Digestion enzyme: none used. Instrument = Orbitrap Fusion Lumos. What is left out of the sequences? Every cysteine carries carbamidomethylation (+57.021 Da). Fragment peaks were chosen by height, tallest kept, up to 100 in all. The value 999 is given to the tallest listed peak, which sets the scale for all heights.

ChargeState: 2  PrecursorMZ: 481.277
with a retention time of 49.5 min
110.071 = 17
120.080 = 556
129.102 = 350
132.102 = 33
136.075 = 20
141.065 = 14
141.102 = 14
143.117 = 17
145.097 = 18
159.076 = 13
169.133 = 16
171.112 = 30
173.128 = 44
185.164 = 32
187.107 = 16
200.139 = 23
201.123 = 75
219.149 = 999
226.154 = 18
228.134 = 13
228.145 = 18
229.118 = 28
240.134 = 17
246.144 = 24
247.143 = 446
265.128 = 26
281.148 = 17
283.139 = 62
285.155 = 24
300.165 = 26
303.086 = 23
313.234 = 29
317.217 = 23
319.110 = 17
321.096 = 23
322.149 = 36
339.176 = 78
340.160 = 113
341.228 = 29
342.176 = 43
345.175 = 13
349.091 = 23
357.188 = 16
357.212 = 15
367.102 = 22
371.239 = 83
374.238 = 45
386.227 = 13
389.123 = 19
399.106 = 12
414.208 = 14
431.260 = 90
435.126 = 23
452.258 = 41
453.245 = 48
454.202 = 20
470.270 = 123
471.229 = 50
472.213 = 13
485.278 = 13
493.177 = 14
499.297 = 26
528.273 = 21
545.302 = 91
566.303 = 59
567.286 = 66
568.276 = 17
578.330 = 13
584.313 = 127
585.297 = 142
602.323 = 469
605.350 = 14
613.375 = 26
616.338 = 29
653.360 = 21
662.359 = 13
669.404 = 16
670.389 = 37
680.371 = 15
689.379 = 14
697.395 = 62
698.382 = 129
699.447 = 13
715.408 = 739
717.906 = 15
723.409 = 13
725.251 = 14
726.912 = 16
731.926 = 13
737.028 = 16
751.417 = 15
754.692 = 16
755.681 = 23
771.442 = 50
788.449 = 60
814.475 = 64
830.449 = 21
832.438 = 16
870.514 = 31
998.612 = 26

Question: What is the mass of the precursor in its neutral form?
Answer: Computed: 960.539 Da. Method: (m/z − 1.00728) × 2.

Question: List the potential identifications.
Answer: FVIGNGKNL
ID confidence: confident, 99%

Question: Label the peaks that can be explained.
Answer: a2+ (219.15); y7+ (715.41); immonium F (120.08); y6+ (602.32); b2+ (247.14); y6-NH3+ (585.30); y7-NH3+ (698.38); y5+ (545.30); y4+ (431.26); y8+ (814.48); y3+ (374.24); int IGNG (342.18); y1+ (132.10); int IG (171.11); y2-NH3+ (229.12); int NGK (300.17); int IGN (285.16); y2+ (246.14); b8+ (830.45); y5-NH3+ (528.27); int IG-CO (143.12); int GNGK (357.19); y3-NH3+ (357.21); int NGKN (414.21); y2-H2O+ (228.13)

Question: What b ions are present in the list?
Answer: b2 and b8.